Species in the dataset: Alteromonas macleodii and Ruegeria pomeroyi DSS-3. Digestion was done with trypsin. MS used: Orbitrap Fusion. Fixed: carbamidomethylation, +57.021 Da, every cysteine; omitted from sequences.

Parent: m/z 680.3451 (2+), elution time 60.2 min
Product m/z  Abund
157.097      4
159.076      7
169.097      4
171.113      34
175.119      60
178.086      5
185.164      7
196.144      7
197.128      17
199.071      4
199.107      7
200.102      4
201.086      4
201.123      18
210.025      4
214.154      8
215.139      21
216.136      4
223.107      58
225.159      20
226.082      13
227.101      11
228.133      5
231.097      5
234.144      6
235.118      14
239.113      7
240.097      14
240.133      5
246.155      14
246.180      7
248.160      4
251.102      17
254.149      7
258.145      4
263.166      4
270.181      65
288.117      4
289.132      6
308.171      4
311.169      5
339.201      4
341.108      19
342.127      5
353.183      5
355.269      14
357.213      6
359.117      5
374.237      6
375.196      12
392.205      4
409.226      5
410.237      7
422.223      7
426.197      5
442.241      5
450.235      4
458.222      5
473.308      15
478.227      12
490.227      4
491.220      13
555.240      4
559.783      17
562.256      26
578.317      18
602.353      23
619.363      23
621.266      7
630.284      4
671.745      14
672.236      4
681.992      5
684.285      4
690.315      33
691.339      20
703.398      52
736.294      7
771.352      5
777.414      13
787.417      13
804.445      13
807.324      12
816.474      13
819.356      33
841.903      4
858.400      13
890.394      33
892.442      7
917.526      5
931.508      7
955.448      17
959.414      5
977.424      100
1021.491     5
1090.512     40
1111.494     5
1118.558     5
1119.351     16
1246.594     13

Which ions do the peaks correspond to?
{"175.119": "y1 +R", "491.220": "y4 +SND", "562.256": "y5 +A", "690.315": "y6 +Q", "819.356": "y7 +E", "890.394": "y8 +A", "977.424": "y9 +S", "1090.512": "y10 +I", "1246.594": "y12 +GV", "171.113": "b2 +IG", "270.181": "b3 +V", "959.414": "y9-H2O", "288.117": "int(SAE)", "357.213": "int(GVIS)"}

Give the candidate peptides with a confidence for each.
{"IGVISAEQASNDR": "secure, 99%"}

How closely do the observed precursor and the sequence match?
The calculated m/z comes out at 680.3468, for an error of -2.5 ppm.